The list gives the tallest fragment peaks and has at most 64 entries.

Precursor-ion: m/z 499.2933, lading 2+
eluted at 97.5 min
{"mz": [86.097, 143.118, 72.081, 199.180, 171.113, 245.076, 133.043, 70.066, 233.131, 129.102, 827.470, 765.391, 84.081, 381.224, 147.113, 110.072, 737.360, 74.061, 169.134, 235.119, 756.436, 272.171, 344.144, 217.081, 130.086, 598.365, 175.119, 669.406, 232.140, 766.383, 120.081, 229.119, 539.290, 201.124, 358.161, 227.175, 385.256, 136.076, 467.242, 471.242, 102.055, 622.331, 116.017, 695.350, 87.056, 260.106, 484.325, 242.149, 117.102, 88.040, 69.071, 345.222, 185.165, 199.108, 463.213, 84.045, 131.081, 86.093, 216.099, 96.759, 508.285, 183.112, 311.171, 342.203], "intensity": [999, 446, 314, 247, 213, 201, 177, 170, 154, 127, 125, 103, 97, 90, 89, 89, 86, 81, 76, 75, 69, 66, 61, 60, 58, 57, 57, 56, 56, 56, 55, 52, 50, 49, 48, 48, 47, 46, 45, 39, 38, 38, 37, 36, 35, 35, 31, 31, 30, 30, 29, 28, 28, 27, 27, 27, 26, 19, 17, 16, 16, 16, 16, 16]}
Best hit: AVASANVLPR, 0.99
Mods: none | Elemental formula: C43H76N14O13 | Monoisotopic mass: 996.5716 Da | Intensity explained: 48% | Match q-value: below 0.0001 | Residues whose order the peaks leave open: A1-V2
Marked peaks: y1 (175.119); y2 (272.171); y3 (385.256); y4 (484.325); y5 (598.365); y6 (669.406); y7 (756.436); y8 (827.470); b2 (171.113); b3 (242.149); b4-H2O (311.171); a2 (143.118); immonium P (70.066); immonium V (72.081); immonium L/I (86.097); immonium N (87.056)
Probably co-isolated: ILDEVC(cam)PESAPHK/3 at m/z 498.91, with y1 (147.113); b2 (227.175); b3 (342.203); y3 (381.224); b4 (471.242); y5 (539.290); y7 (765.391)

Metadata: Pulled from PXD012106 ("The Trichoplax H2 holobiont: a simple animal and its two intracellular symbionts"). Sample: Trichoplax sp. H2. Experimental condition: material: whole animals. The peptides result from digestion with trypsin. Fragmentation: HCD; instrument: Q Exactive.